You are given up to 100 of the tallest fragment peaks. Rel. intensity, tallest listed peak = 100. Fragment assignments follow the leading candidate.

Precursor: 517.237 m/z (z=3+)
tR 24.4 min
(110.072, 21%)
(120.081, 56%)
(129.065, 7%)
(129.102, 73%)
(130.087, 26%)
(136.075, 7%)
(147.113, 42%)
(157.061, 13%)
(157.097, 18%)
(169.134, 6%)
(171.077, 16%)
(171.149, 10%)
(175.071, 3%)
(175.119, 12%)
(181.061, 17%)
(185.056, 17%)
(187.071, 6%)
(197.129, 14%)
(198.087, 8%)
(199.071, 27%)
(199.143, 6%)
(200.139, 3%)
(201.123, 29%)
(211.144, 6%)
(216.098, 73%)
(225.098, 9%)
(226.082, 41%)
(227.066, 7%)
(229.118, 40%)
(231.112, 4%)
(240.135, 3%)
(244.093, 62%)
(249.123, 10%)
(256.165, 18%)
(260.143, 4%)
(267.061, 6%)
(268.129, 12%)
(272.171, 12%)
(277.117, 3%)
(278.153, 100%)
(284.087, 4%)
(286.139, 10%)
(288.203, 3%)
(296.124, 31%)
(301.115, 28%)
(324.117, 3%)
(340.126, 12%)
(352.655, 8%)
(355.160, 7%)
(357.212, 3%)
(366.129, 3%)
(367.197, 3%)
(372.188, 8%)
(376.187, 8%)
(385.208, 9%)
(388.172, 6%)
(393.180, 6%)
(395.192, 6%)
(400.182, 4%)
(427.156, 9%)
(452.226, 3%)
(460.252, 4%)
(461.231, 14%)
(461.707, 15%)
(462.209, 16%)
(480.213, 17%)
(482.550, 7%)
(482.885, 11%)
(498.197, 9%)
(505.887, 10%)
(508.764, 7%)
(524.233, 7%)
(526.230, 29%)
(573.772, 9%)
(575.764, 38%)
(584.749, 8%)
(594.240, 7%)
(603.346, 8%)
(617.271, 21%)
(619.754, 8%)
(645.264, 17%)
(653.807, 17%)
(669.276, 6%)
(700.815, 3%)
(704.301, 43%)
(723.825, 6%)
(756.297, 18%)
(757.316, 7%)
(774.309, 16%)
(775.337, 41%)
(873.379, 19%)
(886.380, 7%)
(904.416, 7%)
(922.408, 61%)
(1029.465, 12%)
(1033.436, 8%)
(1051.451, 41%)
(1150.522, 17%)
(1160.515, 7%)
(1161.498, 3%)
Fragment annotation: y1+ = 147.11 | y2+ = 278.15 | y3+ = 393.18 | y4+ = 480.21 | y5+ = 617.27 | y6+ = 704.30 | y6++ = 352.66 | y7+ = 775.34 | y7++ = 388.17 | y8+ = 922.41 | y8++ = 461.71 | y9+ = 1051.45 | y9++ = 526.23 | y10+ = 1150.52 | y10++ = 575.76 | y12++ = 653.81 | b2+ = 244.09 | b3+ = 301.12 | b4+ = 400.18 | y1-H2O+ = 129.10 | y1-NH3+ = 130.09 | y2-H2O+ = 260.14 | y9-H2O+ = 1033.44 | b2-H2O+ = 226.08 | b2-NH3+ = 227.07 | b3-NH3+ = 284.09 | a2+ = 216.10 | a4+ = 372.19 | GV internal = 157.10 | VV-CO internal = 171.15 | EG internal = 187.07 | VV internal = 199.14 | VE-CO internal = 201.12 | SH internal = 225.10 | VE internal = 229.12 | EF-CO internal = 249.12 | GVV internal = 256.17 | EGV-H2O internal = 268.13 | EF internal = 277.12 | EGV internal = 286.14 | HSD internal = 340.13 | VEF internal = 376.19 | EGVV internal = 385.21 | SHSD internal = 427.16 | Imm-H = 110.07 | Imm-F = 120.08 | y8++ 13C = 462.21
Peptide call: NEGVVEFASHSDMK
Probability: 99%
Modifications: none; Chemical formula: C65H100N18O24S; Share of listed intensity explained: 70%; Cleavages seen: 12 of 13; Observed mass: 1548.689 Da; Order not fixed by the main ion series: N1-E2

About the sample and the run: Sample details: material: salivary glands (mature females); extract: soluble protein, trypsin digest. Digested with trypsin. The data come from Q Exactive Plus.